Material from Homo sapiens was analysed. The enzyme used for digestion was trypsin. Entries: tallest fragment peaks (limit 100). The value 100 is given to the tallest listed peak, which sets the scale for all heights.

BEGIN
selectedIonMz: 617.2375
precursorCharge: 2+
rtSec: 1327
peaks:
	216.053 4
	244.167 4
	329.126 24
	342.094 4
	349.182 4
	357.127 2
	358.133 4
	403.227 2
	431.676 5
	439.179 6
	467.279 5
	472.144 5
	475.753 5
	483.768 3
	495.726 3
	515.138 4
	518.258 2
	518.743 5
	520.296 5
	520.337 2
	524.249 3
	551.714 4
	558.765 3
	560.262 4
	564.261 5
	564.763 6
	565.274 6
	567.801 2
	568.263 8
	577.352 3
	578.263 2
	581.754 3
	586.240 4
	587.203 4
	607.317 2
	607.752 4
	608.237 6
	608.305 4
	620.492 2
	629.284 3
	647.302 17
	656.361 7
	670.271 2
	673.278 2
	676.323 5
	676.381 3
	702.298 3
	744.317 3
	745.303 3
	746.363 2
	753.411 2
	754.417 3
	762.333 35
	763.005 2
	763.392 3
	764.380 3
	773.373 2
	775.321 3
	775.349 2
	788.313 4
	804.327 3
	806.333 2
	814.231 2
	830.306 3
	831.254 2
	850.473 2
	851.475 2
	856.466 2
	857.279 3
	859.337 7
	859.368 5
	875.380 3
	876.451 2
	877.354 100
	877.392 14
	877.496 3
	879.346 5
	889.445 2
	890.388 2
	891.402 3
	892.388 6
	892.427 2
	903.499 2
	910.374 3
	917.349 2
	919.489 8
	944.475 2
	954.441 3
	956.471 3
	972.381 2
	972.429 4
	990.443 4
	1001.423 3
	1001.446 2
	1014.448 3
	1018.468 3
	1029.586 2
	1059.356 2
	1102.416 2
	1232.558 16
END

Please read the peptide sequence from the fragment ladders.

Taking the precursor at m/z 617.2375 with its charge of 2+, we get a neutral mass of 1232.460 Da.

y series | from C-terminus | start H2O + H+ (19.018):
y(n) 403.227: +384.209 = residues left unassigned
y(n) 518.258: +115.031 = D
y(n) 647.302: +129.044 = E
y(n) 762.333: +115.031 = D
y(n) 877.354: +115.021 = D
y(n) 990.443: +113.089 = L/I
MH+ minus the last y ion: 243.02 = Y(+79.97)

b ladder (N-terminus first), start = proton (1.007):
b(n) 357.127: +356.120 = residues left unassigned
b(n) 472.144: +115.017 = D
b(n) 831.254: +359.110 = residues left unassigned
b(n) 1059.356: +228.102 = possibly D + L/I, or E + V, or M + P, or N + N (order not shown)
From the end of the b ladder to the whole peptide (MH+, less water): 156.10 = R

Putting the steps together: Y[+79.9663]LDDED<228.102>R. This is not a full sequence. Leu and Ile weigh the same, so both are written L.

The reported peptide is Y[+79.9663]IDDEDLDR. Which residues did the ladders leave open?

The gap of 228.102 is LD, calculated 228.111.
The peptide's calculated mass is 1232.460 Da.

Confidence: 0.99
Annotated peaks: y3 +LDR (403.227) | y4 +D (518.258) | y5 +E (647.302) | y6 +D (762.333) | y7 +D (877.354) | y7(2+) (439.179) | y8 +I (990.443) | y8(2+) (495.726) | b2 +Y[+79.9663]I (357.127) | b3 +D (472.144) | b6 +DED (831.254) | b8 +LD (1059.356) | y5-H2O (629.284) | y6-H2O (744.317) | y6-NH3 (745.303) | y7-H2O (859.337) | y8-H2O (972.429) | a2 (329.126) | precursor-H2O(2+) (608.237)